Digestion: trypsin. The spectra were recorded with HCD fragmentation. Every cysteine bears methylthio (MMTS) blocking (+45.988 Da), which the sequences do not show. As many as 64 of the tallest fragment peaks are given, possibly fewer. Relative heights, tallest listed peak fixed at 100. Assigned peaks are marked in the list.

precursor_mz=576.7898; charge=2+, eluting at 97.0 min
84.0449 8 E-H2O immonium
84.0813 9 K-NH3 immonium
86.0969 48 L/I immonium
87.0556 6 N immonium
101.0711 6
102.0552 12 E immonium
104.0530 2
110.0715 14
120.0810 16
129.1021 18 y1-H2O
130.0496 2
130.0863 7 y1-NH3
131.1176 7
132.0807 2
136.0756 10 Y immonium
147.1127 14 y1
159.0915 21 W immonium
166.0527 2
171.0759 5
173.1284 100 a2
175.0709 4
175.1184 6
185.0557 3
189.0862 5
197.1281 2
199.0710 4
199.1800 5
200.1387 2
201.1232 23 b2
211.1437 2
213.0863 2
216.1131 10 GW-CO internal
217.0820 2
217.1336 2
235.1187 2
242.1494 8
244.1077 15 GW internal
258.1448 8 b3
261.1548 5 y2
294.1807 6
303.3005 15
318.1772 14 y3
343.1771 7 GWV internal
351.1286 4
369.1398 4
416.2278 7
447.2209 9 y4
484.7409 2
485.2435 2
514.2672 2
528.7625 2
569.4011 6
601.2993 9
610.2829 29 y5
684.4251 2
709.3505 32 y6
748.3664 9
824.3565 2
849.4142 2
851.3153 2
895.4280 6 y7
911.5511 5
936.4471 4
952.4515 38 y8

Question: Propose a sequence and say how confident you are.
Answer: SLGWVYEGNK (confident)

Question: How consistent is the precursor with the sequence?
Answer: The expected m/z is 576.7878, making the error +3.4 ppm.

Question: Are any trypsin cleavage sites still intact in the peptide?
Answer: Zero.

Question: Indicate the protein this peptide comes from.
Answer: F-box/WD repeat-containing protein 8 (Fbxw8, Q8BIA4), residues 404 to 413.